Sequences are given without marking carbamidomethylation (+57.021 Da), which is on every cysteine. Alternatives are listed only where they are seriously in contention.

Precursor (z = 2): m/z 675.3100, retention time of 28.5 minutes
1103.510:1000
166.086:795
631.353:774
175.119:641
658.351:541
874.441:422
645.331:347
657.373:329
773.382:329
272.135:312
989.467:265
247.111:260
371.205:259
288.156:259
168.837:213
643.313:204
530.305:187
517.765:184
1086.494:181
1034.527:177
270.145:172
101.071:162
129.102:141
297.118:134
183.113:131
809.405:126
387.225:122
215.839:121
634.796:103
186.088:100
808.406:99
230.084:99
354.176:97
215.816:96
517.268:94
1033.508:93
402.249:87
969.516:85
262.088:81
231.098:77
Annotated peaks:
immonium Q	101.071
y1	175.119
b2-CH4SO	183.113
b2	247.111
y3	402.249
y4	530.305
parent-CH4SO²⁺	643.313
y5	645.331
y6	773.382
y7	874.441
y8	989.467
y9-NH3	1086.494
y9	1103.510
Peptide matches: {"VM[Oxidation]NDTQDQNIR": "very high"}
Mods: oxidation on M2; Monoisotopic mass: 1348.6041 Da; Precursor error: +1.0 ppm; Explained intensity: 43%; Bond coverage: 8 of 10; Source protein: YhcH/YjgK/YiaL family protein (PBR_1061, D8DSU2); Taxon: Segatella baroniae; Measured neutral mass: 1348.605 Da; Residues the ladder does not order: V1-M2, N9-I10

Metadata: Sample organism: Segatella baroniae B14. The sample: strain: B14; material: cells; medium: M2-B. The protein sample was treated with trypsin for digestion. Mass spectrometer Q Exactive HF, fragmentation HCD.